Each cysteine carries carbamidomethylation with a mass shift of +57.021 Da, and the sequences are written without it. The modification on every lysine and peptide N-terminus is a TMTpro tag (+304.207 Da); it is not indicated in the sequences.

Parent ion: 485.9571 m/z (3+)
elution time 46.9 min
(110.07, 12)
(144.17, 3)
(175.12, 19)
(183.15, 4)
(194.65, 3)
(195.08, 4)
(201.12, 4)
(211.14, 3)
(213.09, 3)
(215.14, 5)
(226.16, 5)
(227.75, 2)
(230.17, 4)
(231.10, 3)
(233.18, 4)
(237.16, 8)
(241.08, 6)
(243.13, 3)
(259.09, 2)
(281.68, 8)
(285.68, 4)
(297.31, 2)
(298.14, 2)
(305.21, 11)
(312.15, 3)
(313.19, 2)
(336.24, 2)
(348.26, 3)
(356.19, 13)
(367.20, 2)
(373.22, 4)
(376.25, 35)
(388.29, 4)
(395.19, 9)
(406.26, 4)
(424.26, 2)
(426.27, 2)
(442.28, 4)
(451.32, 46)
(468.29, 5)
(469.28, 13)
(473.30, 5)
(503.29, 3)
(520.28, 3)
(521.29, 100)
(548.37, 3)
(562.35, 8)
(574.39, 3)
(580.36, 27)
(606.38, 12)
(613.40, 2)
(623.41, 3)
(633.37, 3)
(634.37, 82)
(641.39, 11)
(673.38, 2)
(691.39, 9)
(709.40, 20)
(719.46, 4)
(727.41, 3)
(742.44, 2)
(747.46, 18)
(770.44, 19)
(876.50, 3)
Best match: TDLLEEK
Match probability: 0.70
Other contenders: TDLIEEK (confidence 0.25); TDILEEK (confidence 0.05)
I/L variants: identical fragment masses.
Measured neutral mass: 1454.849 Da
Interpreted peaks, assuming the first: b2 (521.29) | b3 (634.37) | y1 (451.32) | y2 (580.36) | y3 (709.40) | b4 (747.46) | a3 (606.38) | tag ion (305.21) | y3-H2O (691.39) | y2-H2O (562.35) | y2-H2O++ (281.68) | EE-H2O internal (241.08) | y5++ (468.29) | y1++ (226.16) | LE-CO internal (215.14) | a4 (719.46) | b1 (406.26) | b5 (876.50) | LE internal (243.13) | EE-CO internal (231.10) | EE internal (259.09)

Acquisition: organism=Homo sapiens. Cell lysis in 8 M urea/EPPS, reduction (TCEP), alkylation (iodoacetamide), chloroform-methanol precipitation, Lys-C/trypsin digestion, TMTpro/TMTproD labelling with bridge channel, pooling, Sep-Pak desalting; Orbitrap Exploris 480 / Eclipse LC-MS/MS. Sample conditions: material: cells. Digestion: trypsin. The experiment used HCD for fragmentation.